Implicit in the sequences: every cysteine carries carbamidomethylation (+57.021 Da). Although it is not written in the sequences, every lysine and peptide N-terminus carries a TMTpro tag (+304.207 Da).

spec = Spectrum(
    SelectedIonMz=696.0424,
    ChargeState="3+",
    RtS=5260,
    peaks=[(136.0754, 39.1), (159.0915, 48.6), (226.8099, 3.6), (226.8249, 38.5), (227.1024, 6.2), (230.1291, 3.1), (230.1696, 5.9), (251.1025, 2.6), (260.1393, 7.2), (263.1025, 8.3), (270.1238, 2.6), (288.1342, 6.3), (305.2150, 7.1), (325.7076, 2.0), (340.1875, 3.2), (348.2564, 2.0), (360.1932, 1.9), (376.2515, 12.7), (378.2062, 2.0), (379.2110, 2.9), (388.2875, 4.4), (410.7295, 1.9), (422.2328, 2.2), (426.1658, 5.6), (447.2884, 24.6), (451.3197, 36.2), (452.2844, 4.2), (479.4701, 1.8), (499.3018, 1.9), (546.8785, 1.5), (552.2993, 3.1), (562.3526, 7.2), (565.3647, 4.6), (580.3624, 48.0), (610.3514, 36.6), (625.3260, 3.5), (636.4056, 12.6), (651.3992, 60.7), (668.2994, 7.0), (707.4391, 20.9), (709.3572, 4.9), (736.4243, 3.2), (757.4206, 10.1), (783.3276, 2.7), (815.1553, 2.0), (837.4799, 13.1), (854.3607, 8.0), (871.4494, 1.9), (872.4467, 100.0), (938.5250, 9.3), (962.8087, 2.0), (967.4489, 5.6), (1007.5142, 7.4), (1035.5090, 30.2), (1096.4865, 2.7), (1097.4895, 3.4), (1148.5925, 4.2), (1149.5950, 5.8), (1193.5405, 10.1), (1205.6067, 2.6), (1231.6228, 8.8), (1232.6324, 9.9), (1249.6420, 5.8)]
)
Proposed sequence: AAYFDYLTWAEK
ID confidence: 99%
Mass error: -0.7 ppm; Matched intensity: 75%; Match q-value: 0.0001; Precursor neutral mass: 2085.105 Da; Stretches of unproven order: none
Peak labels: Y immonium = 136.0754, W immonium = 159.0915, int(TW-CO) = 260.1393, int(FD) = 263.1025, int(TW-H2O) = 270.1238, int(TW) = 288.1342, tag ion = 305.2150, a1 = 348.2564, b1 = 376.2515, y4-NH3++ = 410.7295, int(YFD) = 426.1658, b2 = 447.2884, y1 = 451.3197, y2-H2O = 562.3526, y2 = 580.3624, b3 = 610.3514, y3 = 651.3992, b4 = 757.4206, y4 = 837.4799, b5 = 872.4467, y5 = 938.5250, a6 = 1007.5142, b6 = 1035.5090, b7 = 1148.5925, b7 isotope = 1149.5950, b8-H2O = 1231.6228, b8-H2O isotope = 1232.6324, b8 = 1249.6420
Likely interfering peptide: FLAAWPEIADNYSER/3 at m/z 696.02, with b2 = 565.3647, b3 = 636.4056, y5 = 668.2994, b4 = 707.4391, y6 = 783.3276, y7 = 854.3607, y8 = 967.4489, y9 = 1096.4865, y10 = 1193.5405

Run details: Species sampled: Bdellovibrio bacteriovorus HD100. Experimental condition: strain: HD100 and K-12 MG1655; material: cell pellet; genotype: wild type; medium: Ca/HEPES buffer. Digest: trypsin. Which instrument? Orbitrap Fusion Lumos.